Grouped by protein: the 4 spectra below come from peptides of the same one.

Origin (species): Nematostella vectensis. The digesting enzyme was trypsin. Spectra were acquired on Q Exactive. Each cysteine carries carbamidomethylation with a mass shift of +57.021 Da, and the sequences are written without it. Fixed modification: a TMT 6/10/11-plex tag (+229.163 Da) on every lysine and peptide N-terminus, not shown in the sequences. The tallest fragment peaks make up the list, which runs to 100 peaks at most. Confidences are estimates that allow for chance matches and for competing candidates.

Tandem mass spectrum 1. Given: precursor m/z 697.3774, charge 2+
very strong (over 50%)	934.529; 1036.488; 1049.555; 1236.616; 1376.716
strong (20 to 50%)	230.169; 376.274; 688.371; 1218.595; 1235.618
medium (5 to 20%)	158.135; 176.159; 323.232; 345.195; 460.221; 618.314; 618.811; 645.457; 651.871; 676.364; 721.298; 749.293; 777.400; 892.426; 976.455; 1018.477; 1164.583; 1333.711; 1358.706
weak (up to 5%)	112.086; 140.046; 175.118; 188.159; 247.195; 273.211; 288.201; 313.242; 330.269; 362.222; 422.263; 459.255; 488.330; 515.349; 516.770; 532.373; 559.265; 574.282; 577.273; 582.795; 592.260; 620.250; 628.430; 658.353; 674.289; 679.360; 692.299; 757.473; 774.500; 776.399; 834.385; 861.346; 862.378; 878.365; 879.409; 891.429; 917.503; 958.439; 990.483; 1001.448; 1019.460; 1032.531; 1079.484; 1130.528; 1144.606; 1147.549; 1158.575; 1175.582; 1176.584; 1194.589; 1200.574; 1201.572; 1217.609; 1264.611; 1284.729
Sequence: DDCELRK
How sure: near certain
What each peak is: [(112.086, "Imm-R-NH3"), (230.169, "cleaved tag"), (345.195, "b1"), (376.274, "y1"), (459.255, "y5-NH3²⁺"), (460.221, "b2"), (515.349, "y2-NH3"), (516.770, "y6-NH3²⁺"), (532.373, "y2"), (559.265, "int. CELR"), (592.260, "a3"), (620.250, "b3"), (628.430, "y3-NH3"), (645.457, "y3"), (688.371, "precursor-H2O²⁺"), (721.298, "a4"), (749.293, "b4"), (757.473, "y4-NH3"), (774.500, "y4"), (834.385, "a5"), (862.378, "b5"), (917.503, "y5-NH3"), (934.529, "y5"), (990.483, "a6"), (1001.448, "b6-NH3"), (1018.477, "b6"), (1032.531, "y6-NH3"), (1049.555, "y6")]

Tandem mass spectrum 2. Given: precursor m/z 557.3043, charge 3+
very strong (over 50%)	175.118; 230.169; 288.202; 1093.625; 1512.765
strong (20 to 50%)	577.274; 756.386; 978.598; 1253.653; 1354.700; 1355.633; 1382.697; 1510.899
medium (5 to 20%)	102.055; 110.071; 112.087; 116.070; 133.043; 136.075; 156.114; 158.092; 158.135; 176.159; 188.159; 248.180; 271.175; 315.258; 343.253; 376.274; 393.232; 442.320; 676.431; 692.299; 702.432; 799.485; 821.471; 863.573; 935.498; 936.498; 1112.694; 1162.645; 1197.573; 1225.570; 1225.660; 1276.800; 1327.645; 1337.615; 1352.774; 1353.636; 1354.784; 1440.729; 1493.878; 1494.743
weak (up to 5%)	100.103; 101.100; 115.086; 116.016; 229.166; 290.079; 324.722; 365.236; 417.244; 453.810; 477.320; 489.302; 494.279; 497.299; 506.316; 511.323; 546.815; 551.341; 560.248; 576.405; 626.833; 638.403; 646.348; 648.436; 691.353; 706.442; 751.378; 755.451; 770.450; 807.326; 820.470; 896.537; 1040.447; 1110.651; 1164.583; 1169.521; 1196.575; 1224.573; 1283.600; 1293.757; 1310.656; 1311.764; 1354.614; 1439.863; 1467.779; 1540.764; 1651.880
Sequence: IYKDDCELR
How sure: near certain
What each peak is: [(102.055, "Imm-E"), (112.087, "Imm-R-NH3"), (133.043, "Imm-C(cam)"), (136.075, "Imm-Y"), (158.092, "y1-NH3"), (175.118, "y1"), (230.169, "cleaved tag"), (271.175, "y2-NH3"), (288.202, "y2"), (315.258, "a1"), (343.253, "b1"), (417.244, "y3"), (506.316, "b2"), (560.248, "y4-NH3"), (577.274, "y4"), (692.299, "y5"), (751.378, "int. YKDD"), (807.326, "y6"), (863.573, "b3"), (978.598, "b4"), (1093.625, "b5"), (1164.583, "y7"), (1225.660, "a6"), (1253.653, "b6"), (1327.645, "y8"), (1354.700, "a7"), (1382.697, "b7")]

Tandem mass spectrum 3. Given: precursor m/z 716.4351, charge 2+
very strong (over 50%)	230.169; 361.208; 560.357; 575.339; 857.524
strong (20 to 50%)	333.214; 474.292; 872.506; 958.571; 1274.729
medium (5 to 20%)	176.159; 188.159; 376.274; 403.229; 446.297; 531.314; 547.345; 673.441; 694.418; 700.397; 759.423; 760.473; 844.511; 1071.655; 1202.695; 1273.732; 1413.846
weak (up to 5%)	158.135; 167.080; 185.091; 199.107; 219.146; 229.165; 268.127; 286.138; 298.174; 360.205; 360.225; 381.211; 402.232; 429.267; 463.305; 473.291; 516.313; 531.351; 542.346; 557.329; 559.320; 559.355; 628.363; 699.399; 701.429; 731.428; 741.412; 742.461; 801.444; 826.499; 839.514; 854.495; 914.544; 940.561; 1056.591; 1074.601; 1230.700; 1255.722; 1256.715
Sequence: MITPSLPSK
How sure: near certain
What each peak is: [(167.080, "int. PS-H2O"), (185.091, "int. PS"), (199.107, "int. TP"), (230.169, "cleaved tag"), (268.127, "int. TPS-H2O"), (286.138, "int. TPS"), (298.174, "int. PSL"), (333.214, "a1"), (361.208, "b1"), (376.274, "y1"), (429.267, "y6²⁺"), (446.297, "a2"), (463.305, "y2"), (474.292, "b2"), (542.346, "y3-H2O"), (547.345, "a3"), (557.329, "b3-H2O"), (560.357, "y3"), (575.339, "b3"), (673.441, "y4"), (731.428, "a5"), (741.412, "b5-H2O"), (742.461, "y5-H2O"), (759.423, "b5"), (760.473, "y5"), (839.514, "y6-H2O"), (844.511, "a6"), (854.495, "b6-H2O"), (857.524, "y6"), (872.506, "b6"), (940.561, "y7-H2O"), (958.571, "y7"), (1056.591, "b8"), (1071.655, "y8")]

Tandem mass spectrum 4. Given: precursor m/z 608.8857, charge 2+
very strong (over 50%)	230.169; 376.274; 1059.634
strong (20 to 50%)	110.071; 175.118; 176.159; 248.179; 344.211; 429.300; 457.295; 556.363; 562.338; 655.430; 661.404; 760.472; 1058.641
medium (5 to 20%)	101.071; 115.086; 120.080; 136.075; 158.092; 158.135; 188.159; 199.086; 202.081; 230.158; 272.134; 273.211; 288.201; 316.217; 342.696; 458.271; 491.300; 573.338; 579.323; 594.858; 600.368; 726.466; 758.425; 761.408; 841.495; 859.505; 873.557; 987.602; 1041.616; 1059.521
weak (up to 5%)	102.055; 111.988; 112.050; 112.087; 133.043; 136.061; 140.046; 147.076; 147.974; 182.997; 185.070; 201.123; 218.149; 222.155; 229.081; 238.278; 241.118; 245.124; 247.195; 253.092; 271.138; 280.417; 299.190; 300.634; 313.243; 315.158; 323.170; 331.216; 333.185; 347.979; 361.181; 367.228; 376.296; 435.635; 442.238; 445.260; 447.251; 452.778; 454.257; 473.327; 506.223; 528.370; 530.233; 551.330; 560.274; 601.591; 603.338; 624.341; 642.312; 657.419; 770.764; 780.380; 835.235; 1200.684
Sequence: NIVVADK
How sure: near certain
What each peak is: [(230.169, "cleaved tag"), (316.217, "a1"), (344.211, "b1"), (376.274, "y1"), (429.300, "a2"), (457.295, "b2"), (491.300, "y2"), (528.370, "a3"), (556.363, "b3"), (562.338, "y3"), (600.368, "precursor-NH3²⁺"), (655.430, "b4"), (661.404, "y4"), (726.466, "b5"), (760.472, "y5"), (841.495, "b6"), (873.557, "y6")]

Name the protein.
Kazal-like domain-containing protein (NEMVEDRAFT_v1g113718, A7SCV7).

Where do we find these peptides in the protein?
MITPSLPSK (93-101), IYKDDCELR (176-184), DDCELRK (179-185), NIVVADK (193-199).

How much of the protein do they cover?
Out of 312 residues, 26; that is 8%.